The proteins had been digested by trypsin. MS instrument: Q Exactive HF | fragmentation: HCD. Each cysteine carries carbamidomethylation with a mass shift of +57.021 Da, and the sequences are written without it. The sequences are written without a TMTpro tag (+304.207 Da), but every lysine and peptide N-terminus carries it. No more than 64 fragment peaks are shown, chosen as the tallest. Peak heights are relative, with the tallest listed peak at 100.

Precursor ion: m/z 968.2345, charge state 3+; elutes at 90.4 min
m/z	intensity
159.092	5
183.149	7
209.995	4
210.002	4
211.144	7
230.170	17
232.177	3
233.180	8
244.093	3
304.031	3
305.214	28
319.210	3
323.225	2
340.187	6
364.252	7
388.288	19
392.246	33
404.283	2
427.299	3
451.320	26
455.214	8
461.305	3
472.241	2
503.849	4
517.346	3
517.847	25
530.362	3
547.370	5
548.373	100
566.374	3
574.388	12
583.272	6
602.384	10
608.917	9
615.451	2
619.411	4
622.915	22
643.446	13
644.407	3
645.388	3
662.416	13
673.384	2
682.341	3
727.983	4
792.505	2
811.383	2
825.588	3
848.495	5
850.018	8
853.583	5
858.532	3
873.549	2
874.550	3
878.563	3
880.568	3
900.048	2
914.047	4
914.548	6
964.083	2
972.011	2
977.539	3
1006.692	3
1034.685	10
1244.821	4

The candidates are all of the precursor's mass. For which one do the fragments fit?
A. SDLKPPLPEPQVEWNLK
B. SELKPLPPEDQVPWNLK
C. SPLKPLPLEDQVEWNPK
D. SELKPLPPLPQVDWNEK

The answer is C.

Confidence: 0.99
Assigned peaks: {"159.092": "W immonium", "183.149": "int. PL-CO", "211.144": "int. PL", "244.093": "int. DQ", "305.214": "intact tag", "340.187": "int. PLE", "364.252": "a1", "392.246": "b1", "451.320": "y1", "455.214": "int. PLED", "461.305": "a2", "517.847": "b4²⁺", "530.362": "y2-H2O", "548.373": "y2", "566.374": "b5²⁺", "574.388": "a3", "583.272": "int. PLEDQ", "602.384": "b3", "622.915": "b6²⁺", "643.446": "int. PLK", "644.407": "y3-H2O", "645.388": "y3-NH3", "662.416": "y3", "682.341": "int. PLEDQV", "727.983": "b8²⁺", "792.505": "b9²⁺", "848.495": "y4", "850.018": "b10²⁺", "853.583": "int. PLKPL", "914.047": "b11²⁺", "914.548": "b11²⁺ M+1", "977.539": "y5", "1006.692": "a4", "1034.685": "b4", "1244.821": "b6"}